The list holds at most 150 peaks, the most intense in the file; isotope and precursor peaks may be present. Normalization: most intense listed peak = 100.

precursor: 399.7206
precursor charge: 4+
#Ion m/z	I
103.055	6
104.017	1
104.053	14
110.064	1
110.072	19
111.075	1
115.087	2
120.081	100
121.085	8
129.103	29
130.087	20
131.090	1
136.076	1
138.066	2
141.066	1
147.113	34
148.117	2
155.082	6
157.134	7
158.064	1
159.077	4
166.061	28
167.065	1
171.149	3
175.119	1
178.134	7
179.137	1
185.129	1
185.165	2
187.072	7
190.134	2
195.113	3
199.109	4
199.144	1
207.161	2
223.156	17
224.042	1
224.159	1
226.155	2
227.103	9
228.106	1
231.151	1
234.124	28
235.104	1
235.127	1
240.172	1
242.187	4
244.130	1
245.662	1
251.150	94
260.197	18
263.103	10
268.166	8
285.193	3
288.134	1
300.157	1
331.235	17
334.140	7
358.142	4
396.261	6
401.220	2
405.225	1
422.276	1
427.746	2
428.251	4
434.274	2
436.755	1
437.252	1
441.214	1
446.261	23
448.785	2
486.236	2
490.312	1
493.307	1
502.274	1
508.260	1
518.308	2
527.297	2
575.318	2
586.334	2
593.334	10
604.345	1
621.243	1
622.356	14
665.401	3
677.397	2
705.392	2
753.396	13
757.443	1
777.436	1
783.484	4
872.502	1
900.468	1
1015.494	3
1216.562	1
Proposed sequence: LHPGLKPEMFDALK
Conf.: 99%
Competing matches: nothing close
Elemental formula: C74H118N18O19S | Bonds covered: 9 of 13 | Protein: L-asparaginase 1 (ansA, P26900) | Position in protein: 210-223 | Order not fixed by the main ion series: L1-H2, P3-G4, K6-E8
Peak annotations:
120.081 imm(F)
251.150 b2
147.113 y1
129.103 y1-H2O
446.261 y4
130.087 y1-NH3
110.072 imm(H)
260.197 y2
331.235 y3
223.156 a2
622.356 PGLKPE internal
104.053 imm(M)
593.334 y5
263.103 FD internal
227.103 PE internal
121.085 imm(F) M+1
268.166 PGL internal
157.134 AL-CO internal
334.140 FDA internal
187.072 DA internal
396.261 PGLK internal
155.082 PG internal
358.142 PEM internal
428.251 y4-H2O
199.109 PE-CO internal
242.187 y2-H2O
159.077 DA-CO internal
518.308 b5
148.117 y1 M+1
486.236 KPEM internal
575.318 y5-H2O
226.155 KP internal
427.746 b8-H2O++
300.157 DAL internal
224.159 a2 M+1
185.129 AL internal
436.755 b8++
228.106 PE internal M+1
502.274 b9++
405.225 b4
490.312 a5
111.075 imm(H) M+1
131.090 y1-NH3 M+1
872.502 b8

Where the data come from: Material from Bacillus subtilis subsp. subtilis str. 168 was analysed. Experimental condition: strain: 168. The sample was digested using trypsin. The data come from Q Exactive.